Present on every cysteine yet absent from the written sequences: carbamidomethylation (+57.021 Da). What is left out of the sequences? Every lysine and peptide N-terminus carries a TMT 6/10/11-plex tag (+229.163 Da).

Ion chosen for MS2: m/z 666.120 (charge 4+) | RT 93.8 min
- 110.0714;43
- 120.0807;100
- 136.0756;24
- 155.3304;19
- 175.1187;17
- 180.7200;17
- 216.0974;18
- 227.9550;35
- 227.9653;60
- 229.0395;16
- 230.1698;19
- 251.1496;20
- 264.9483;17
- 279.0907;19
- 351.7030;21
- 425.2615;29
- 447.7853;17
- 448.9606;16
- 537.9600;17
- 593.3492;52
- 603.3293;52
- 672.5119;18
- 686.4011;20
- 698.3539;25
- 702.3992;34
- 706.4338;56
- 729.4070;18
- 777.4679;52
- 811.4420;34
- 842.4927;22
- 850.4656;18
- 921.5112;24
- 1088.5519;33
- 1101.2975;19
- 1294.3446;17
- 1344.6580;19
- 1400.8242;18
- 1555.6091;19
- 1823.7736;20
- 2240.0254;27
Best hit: YLSIAVSQLIQQNYISADHLR, highly likely
Mods: only the fixed ones; Chemical formula: C117[13C]4H194N31[15N]O35; Calculated monoisotopic mass: 2660.4489 Da; Bonds covered: 9 of 20; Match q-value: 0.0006; Protein match: Eukaryotic translation initiation factor 4G1, isoform B (eIF4G1, A8DZ29); Protein positions: 1619-1639; Taxon: Drosophila melanogaster; Precursor neutral mass: 2660.451 Da; Order not fixed by the main ion series: Y1-S3, V6-I10, N13-Y14, S16-D18, H19-L20
Peak annotations:
706.43 b4
777.47 b5
593.35 b3
110.07 immonium H
811.44 y7
1088.55 y9
425.26 y3
698.35 y6
136.08 immonium Y
1344.66 y11
230.17 cleaved tag
175.12 y1

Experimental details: The sample was taken from Drosophila melanogaster. The peptides result from digestion with trypsin. Instrument = Orbitrap Fusion; fragmentation = HCD.